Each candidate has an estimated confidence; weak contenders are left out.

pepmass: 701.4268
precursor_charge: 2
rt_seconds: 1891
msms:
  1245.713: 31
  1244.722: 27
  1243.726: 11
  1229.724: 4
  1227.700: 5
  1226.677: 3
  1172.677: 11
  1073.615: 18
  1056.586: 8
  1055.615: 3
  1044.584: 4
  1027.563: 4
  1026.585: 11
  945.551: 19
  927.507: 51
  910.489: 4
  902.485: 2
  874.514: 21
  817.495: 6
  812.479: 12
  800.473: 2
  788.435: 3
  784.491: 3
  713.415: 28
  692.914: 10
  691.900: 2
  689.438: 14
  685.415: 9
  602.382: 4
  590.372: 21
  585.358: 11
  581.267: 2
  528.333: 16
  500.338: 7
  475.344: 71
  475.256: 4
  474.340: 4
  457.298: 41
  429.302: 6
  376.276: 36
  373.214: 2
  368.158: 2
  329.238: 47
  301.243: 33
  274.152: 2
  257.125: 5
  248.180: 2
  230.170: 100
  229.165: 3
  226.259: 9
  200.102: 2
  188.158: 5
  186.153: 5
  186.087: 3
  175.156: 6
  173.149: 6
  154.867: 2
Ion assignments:
mz,ion
230.170,tag ion
475.344,y2
927.507,b7
329.238,b1
457.298,b2
376.276,y1
301.243,a1
713.415,b5
874.514,y6
590.372,y3
945.551,y7
1073.615,y8
528.333,b3
689.438,y4
812.479,b6
585.358,b4
1026.585,b8
692.914,prec-NH3(2+)
685.415,a5
1056.586,y8-NH3
500.338,a3
817.495,y5
429.302,a2
257.125,QAG internal
910.489,b7-NH3
186.087,GQ internal
784.491,a6
1055.615,y8-H2O
800.473,y5-NH3
200.102,QA internal
Ranking:
#1 (+229.16)-VQAGQVDVK(+229.16) (99%)
Calculated monoisotopic mass: 1400.8393 Da; Precursor mass error: -0.2 ppm; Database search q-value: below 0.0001; Protein: Protein AHNAK2 (AHNAK2, Q8IVF2); Protein's organism: Homo sapiens; Order taken from the database: none

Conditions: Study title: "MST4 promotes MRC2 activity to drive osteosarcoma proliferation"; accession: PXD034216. The sample derives from Homo sapiens. Experimental condition: strain: SaOS-2; material: osteosarcoma cells; tmt mix: MST4 overexpression and empty vector control, three replicates each. Digestion: trypsin. Which instrument and fragmentation? Orbitrap Fusion and HCD.